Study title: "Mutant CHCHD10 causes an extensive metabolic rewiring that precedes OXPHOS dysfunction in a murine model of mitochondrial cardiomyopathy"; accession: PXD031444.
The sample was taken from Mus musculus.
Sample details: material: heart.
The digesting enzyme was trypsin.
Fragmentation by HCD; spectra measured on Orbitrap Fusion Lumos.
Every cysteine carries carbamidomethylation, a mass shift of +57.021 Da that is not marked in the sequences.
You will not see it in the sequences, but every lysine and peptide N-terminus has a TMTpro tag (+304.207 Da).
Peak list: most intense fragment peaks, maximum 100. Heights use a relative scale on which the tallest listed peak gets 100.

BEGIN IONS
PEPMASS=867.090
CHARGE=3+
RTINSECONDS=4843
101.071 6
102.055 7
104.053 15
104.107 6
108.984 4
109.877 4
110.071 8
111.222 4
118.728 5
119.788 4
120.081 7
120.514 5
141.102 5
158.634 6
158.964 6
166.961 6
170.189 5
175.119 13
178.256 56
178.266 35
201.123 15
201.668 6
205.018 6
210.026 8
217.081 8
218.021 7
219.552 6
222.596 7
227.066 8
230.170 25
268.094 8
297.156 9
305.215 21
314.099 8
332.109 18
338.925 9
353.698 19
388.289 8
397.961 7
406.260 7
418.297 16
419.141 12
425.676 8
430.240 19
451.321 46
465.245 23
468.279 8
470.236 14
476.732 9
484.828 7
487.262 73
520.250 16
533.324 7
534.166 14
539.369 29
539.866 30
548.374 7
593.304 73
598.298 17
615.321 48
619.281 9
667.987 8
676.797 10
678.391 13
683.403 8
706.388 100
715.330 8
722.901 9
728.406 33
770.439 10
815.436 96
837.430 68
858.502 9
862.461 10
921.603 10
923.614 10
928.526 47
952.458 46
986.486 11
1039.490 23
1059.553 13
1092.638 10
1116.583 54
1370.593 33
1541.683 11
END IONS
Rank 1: CQLMDSSEDLGMLSIQGPASR
Reliability: 99%
Molecular formula: C100[13C]7H180N28[15N]2O38S3; Intensity explained: 59%; From protein: Sarcosine dehydrogenase, mitochondrial (Sardh, Q99LB7); Residues: 672-692; Measured neutral mass: 2598.248 Da; Order not shown by the fragments: S7-D9, P18-S20
Matched peaks: 175.119 y1 | 430.240 y4 | 487.262 y5 | 615.321 y6 | 728.406 y7 | 815.436 y8 | 928.526 y9 | 1059.553 y10 | 1116.583 y11 | 465.245 b1 | 593.304 b2 | 706.388 b3 | 837.430 b4 | 952.458 b5 | 1039.490 b6 | 1370.593 b9 | 470.236 y5-NH3 | 598.298 y6-NH3 | 678.391 a3 | 201.123 int. LS | 217.081 int. SE | 314.099 int. SED-H2O | 332.109 int. SED | 419.141 int. DSSE | 101.071 imm Q | 102.055 imm E | 104.053 imm M | 305.215 intact tag